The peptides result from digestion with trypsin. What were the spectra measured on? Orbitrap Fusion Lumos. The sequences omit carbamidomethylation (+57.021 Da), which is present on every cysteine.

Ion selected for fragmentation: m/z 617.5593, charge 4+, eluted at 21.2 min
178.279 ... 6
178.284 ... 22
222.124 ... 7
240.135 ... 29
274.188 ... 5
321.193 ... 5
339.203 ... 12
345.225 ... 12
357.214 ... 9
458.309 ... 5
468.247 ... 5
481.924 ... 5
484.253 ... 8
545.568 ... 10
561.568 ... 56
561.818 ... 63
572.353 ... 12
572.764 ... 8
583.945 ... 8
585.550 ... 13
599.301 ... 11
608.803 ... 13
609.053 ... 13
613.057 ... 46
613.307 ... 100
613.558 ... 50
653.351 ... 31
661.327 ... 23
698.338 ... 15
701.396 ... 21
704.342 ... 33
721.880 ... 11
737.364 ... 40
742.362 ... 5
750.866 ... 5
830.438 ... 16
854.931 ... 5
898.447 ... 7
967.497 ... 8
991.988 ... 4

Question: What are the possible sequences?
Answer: EKVEWSHEHPIQHEENILGR (almost certain)

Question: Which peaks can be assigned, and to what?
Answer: 345.225 (y3+), 458.309 (y4+), 572.353 (y5+), 701.396 (y6+), 830.438 (y7+), 967.497 (y8+), 484.253 (y8++), 653.351 (y11++), 721.880 (y12++), 854.931 (y14++), 898.447 (y15++), 599.301 (y15+++), 661.327 (y16+++), 704.342 (y17+++), 737.364 (y18+++), 357.214 (b3+), 750.866 (b12++), 240.135 (b2-H2O+), 339.203 (b3-H2O+), 468.247 (b4-H2O+), 572.764 (b9-H2O++), 613.057 (prec-H2O++++), 613.307 (prec-NH3++++), 613.558 (prec-NH3++++ isotope)

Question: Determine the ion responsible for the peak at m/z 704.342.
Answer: Peak at m/z 704.342, assigned y17+++: the last 17 residues (EWSHEHPIQHEENILGR), charge 3+.

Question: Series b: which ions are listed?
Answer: b3 and b12.